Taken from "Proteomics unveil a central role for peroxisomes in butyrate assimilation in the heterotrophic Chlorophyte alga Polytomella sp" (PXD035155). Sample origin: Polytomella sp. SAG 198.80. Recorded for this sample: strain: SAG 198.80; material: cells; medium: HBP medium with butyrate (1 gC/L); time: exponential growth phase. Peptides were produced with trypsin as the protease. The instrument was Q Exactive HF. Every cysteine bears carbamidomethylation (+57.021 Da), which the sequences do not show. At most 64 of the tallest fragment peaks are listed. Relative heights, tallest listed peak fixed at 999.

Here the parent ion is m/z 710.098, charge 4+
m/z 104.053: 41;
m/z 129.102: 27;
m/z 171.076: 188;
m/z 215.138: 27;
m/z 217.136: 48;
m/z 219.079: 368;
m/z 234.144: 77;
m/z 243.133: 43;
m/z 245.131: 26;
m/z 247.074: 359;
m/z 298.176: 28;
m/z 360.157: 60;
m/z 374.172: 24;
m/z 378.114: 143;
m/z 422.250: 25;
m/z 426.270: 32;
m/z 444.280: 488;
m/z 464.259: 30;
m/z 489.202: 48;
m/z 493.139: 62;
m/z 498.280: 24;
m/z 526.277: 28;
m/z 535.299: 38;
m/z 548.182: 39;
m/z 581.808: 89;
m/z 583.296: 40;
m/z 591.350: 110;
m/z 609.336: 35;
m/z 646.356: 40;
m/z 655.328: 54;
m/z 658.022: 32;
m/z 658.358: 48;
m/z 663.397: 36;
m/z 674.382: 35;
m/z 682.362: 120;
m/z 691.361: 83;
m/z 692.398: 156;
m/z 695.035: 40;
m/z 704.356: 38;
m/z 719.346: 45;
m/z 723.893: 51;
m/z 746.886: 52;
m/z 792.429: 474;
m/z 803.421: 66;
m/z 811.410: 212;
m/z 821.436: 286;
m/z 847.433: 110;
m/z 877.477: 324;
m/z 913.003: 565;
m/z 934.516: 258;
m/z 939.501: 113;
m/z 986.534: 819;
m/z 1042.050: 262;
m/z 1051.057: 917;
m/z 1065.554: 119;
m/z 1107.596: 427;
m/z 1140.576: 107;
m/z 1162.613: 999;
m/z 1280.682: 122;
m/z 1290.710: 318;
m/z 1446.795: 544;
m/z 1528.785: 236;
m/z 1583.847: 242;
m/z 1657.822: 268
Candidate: DMMDMLEFAGLHGVKPMIETFPLSK
Probability: 99%
Could also be: none found
PTMs: none
Chemical formula: C127H201N29O36S4
Intensity explained: 81%
Backbone bonds with an ion: 19 of 24
Source protein: Enoyl reductase (ER) domain-containing protein (PPAR00522_LOCUS15430, A0A7S0VAU5)
Order taken from the database: D1-M2, G10-L11, G13-V14, P22-L23, S24-K25
Peak assignments: immonium M at 104.053, y_1-H2O+ at 129.102, int(LE-CO) at 215.138, int(ML-CO) at 217.136, a_2+ at 219.079, y_2+ at 234.144, int(LE) at 243.133, int(ML) at 245.131, b_2+ at 247.074, int(PLS) at 298.176, int(DML) at 360.157, int(MLE) at 374.172, b_3+ at 378.114, int(HGVK) at 422.250, y_4-H2O+ at 426.270, y_4+ at 444.280, int(DMLE) at 489.202, b_4+ at 493.139, y_10++ at 581.808, y_5+ at 591.350, y_18+++ at 658.022, y_18+++ isotope at 658.358, y_6-H2O+ at 674.382, y_6+ at 692.398, y_13++ at 723.893, y_14++ at 792.429, y_7-H2O+ at 803.421, y_7+ at 821.436, y_16++ at 877.477, y_17++ at 913.003, y_8+ at 934.516, y_18++ at 986.534, y_19-H2O++ at 1042.050, y_19++ at 1051.057, y_9+ at 1065.554, y_20++ at 1107.596, y_10+ at 1162.613, y_11+ at 1290.710, y_13+ at 1446.795, y_14+ at 1583.847